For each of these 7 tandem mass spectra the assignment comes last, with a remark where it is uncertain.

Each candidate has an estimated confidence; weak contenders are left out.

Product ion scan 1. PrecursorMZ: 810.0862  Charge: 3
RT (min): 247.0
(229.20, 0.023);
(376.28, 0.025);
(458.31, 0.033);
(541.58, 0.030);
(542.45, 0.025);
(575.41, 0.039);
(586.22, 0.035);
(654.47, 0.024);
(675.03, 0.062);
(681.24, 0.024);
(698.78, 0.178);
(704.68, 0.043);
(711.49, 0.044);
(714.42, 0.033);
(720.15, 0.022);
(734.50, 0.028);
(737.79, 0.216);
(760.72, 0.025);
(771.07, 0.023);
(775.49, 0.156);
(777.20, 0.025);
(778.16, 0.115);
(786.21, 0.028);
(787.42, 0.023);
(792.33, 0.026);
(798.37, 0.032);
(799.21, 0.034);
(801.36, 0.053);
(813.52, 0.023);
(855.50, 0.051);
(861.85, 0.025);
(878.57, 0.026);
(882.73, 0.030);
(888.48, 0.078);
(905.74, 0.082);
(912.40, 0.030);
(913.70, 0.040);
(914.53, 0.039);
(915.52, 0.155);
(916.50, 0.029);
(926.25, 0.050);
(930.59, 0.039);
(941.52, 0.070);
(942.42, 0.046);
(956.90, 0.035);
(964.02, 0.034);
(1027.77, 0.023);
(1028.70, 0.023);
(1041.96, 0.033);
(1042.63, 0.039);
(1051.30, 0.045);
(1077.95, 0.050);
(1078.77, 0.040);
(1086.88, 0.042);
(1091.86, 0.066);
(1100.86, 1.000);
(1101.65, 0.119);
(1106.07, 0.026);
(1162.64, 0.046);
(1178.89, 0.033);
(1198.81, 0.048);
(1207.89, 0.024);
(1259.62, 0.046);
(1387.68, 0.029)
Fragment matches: y2 at 229.20, y8 at 888.48, b4 at 714.42, b5 at 813.52, b6 at 941.52, b12^2+ at 771.07, b18^2+ at 1100.86, b9-H2O at 1162.64, b14-H2O^2+ or y17-H2O^2+ at 905.74, b6 isotope at 942.42
Matches:
* (tmt)-WQGLVQPAAC(cam)VTTWDTGVPL [0.90]
Molecular formula: C108[13C]4H171N26[15N]O31S
Monoisotopic mass: 2427.2460 Da
Share of listed intensity explained: 35%
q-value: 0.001
Peptide ends: one end was not made by the enzyme

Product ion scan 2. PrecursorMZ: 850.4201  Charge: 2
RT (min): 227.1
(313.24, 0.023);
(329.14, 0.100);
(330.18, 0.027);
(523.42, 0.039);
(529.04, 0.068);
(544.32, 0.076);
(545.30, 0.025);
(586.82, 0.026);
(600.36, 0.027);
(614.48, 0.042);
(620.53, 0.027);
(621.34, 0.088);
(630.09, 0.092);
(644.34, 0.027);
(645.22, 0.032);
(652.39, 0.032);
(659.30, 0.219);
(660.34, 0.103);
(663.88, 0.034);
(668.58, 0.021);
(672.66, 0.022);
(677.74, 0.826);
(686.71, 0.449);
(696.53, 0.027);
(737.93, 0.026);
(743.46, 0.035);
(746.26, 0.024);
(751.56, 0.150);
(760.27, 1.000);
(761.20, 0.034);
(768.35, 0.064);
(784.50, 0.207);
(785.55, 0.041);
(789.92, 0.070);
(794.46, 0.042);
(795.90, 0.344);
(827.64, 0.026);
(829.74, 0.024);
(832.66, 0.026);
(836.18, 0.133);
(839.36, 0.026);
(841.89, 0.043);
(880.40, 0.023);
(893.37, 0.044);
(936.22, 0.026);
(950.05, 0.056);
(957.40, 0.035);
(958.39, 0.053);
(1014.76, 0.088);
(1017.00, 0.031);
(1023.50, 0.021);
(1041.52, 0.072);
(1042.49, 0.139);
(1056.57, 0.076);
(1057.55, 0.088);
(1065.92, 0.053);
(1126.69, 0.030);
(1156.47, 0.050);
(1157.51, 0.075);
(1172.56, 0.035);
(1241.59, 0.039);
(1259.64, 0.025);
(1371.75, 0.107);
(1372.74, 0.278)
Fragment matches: y2 at 329.14, y5 at 644.34, y6 at 743.46, y9 at 1041.52, y10 at 1156.47, b3 at 544.32, b4 at 659.30, b7 at 957.40, b8 at 1056.57, b11 at 1371.75, y7-H2O at 839.36, y9-H2O at 1023.50, b10-NH3 at 1241.59, b3 isotope at 545.30, b4 isotope at 660.34
Matches:
* (tmt)-SNLDPSNVDSLFY [0.90]
Molecular formula: C73[13C]4H115N16[15N]O26
Monoisotopic mass: 1698.8304 Da
Share of listed intensity explained: 16%
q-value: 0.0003
Peptide ends: one end was not made by the enzyme

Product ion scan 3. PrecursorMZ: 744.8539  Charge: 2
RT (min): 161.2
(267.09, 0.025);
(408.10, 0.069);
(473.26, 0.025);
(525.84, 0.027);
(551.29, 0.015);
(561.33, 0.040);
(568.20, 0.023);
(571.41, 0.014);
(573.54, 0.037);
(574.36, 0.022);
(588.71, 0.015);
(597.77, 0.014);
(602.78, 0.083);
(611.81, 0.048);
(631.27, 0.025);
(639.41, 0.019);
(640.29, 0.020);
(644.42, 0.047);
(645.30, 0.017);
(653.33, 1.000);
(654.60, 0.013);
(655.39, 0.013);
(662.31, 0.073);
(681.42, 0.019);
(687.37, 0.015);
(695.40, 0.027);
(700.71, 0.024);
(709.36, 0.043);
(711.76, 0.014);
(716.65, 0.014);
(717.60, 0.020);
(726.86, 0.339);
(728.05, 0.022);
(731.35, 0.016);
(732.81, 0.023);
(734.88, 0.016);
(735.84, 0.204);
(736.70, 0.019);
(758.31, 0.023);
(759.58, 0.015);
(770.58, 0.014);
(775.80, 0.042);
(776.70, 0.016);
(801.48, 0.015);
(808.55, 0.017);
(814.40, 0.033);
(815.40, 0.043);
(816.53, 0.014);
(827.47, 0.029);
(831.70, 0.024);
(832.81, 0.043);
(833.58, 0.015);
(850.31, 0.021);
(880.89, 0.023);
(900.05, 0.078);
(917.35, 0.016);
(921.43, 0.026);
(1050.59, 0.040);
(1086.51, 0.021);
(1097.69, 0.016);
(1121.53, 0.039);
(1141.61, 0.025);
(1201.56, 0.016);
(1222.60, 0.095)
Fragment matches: y2 at 267.09, y5 at 568.20, b2 at 473.26, b5 at 758.31, b6 at 921.43, b7 at 1050.59, b8 at 1121.53, b9 at 1222.60, p-H2O^2+ at 735.84
Matches:
* (tmt)-NEVADYEATTF [0.90]
Molecular formula: C63[13C]4H98N13[15N]O24
Monoisotopic mass: 1487.6983 Da
Share of listed intensity explained: 15%
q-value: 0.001
Peptide ends: one end was not made by the enzyme

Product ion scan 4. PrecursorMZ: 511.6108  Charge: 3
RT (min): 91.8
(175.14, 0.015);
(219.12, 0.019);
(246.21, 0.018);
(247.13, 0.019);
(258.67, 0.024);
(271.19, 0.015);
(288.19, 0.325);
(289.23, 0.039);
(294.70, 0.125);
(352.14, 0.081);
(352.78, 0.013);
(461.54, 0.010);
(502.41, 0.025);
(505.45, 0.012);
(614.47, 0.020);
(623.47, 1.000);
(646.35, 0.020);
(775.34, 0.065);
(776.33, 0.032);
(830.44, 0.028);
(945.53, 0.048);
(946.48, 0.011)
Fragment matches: y1 at 175.14, y2 at 288.19, y7 at 830.44, y8 at 945.53, b3^2+ at 294.70, b9^2+ at 623.47, b4^2+ or y6^2+ at 352.14, y8 isotope at 946.48
Matches:
* (tmt)-SRN(deam)DQVVTDLR [0.70]

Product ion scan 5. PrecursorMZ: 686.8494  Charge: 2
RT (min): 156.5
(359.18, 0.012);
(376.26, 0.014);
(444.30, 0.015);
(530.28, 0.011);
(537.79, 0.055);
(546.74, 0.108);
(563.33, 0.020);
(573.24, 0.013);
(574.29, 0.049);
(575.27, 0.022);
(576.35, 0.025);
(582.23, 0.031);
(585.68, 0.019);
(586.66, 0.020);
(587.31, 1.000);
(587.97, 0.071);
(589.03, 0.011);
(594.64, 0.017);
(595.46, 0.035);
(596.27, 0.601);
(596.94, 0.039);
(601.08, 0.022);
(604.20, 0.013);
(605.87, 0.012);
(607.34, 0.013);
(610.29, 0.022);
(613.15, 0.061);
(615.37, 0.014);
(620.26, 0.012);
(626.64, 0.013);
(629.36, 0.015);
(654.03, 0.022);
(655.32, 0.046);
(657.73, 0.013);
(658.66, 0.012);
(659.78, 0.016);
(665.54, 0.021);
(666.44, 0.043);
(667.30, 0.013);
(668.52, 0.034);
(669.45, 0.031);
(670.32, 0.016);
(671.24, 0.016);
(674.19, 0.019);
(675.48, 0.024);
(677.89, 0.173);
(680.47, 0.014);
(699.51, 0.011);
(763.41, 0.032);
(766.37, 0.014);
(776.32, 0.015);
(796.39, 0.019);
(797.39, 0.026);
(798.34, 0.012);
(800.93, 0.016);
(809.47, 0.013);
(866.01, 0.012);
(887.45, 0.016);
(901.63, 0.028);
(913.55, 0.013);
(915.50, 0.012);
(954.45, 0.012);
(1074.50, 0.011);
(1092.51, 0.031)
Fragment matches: y5 at 610.29, b5 at 763.41, b8 at 1092.51, p-H2O^2+ at 677.89
Matches:
* (tmt)-ETFGVNNTVY [0.70]

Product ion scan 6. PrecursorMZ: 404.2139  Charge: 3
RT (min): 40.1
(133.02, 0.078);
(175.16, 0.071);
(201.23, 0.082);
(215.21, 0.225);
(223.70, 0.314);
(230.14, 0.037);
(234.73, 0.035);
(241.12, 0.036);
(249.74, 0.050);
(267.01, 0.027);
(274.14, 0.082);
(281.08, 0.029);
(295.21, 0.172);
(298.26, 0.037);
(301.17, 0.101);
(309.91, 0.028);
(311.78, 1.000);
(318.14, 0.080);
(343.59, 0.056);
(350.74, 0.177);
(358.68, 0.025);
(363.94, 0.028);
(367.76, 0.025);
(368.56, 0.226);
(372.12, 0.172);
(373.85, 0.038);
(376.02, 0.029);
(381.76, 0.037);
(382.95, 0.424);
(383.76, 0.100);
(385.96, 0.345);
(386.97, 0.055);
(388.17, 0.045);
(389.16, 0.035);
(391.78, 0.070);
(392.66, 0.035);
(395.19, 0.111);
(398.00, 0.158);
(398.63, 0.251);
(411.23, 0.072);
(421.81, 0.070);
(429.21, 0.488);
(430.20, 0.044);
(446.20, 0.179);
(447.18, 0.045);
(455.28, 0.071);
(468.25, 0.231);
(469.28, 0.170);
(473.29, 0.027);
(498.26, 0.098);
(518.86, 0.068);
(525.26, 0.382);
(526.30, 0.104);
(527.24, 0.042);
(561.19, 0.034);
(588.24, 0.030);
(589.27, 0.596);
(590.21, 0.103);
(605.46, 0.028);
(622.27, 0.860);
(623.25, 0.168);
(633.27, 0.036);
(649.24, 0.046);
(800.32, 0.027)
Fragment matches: y1 at 175.16, y2 at 274.14, y4 at 468.25, y4^2+ at 234.73, y5 at 525.26, y6 at 622.27, y6^2+ at 311.78, b1 at 301.17, b2 at 429.21, b2^2+ at 215.21, b3 at 589.27, b3^2+ at 295.21, b5^2+ at 372.12, b6 at 800.32, b8^2+ at 518.86, b2 isotope at 430.20, y5 isotope at 526.30, b3 isotope at 590.21, y6 isotope at 623.25
Matches:
* (tmt)-AQC(cam)PGGHVR [0.99]
Molecular formula: C47[13C]4H84N17[15N]O14S
Monoisotopic mass: 1209.6240 Da
Share of listed intensity explained: 55%
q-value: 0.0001
Peptide ends: one end was not made by the enzyme

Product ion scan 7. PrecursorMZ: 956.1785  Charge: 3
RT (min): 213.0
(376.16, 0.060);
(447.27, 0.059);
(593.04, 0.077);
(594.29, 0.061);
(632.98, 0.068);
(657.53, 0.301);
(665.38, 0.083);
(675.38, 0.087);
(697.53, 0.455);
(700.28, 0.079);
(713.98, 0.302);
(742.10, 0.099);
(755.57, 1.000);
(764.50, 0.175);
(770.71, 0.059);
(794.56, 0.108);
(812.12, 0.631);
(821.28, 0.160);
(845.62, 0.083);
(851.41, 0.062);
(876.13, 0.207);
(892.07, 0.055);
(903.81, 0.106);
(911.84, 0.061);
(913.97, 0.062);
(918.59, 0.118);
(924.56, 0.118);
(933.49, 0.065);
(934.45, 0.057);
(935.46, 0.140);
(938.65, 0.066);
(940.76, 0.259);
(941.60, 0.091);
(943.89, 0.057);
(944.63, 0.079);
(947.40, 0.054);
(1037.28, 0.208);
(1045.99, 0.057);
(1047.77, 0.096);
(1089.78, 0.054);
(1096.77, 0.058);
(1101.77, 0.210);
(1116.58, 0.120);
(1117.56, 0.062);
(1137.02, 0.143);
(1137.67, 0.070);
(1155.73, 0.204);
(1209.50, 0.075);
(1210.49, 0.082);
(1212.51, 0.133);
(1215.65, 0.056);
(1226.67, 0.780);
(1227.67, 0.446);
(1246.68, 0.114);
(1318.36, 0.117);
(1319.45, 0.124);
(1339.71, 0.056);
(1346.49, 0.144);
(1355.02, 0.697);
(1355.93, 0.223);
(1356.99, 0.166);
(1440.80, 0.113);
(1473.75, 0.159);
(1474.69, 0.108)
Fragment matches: y6 at 675.38, y11 at 1226.67, y12 at 1339.71, y13 at 1440.80, b6 at 845.62, b8 at 1047.77, b9^2+ at 593.04, b10^2+ at 657.53, b11^2+ at 713.98, b12^2+ at 764.50, b13^2+ at 821.28, b18^2+ at 1096.77, b22^2+ at 1318.36, b12-H2O^2+ at 755.57, b13-H2O^2+ at 812.12, y11 isotope at 1227.67
Matches:
* (tmt)-LDASTQTTHELTIPNNLIGC(cam)IIGR [0.90]
Molecular formula: C120[13C]4H209N34[15N]O40S
Monoisotopic mass: 2865.5221 Da
Share of listed intensity explained: 43%
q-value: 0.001
Peptide ends: one end was not made by the enzyme

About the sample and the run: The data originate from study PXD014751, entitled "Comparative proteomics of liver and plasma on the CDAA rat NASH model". Material from Rattus norvegicus was analysed. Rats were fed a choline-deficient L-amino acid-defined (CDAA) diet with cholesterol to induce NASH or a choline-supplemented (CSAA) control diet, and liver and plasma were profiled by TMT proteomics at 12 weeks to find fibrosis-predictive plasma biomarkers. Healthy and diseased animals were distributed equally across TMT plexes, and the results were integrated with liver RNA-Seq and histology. The sample: strain: Han Wistar (RjHan:WI); time: 12 weeks on diet; diet: CDAA and CSAA animals mixed in one TMT plex. The protease here was trypsin. Acquisition: CID on Orbitrap Fusion Lumos. The fragment scans are low resolution (about ±0.5 m/z).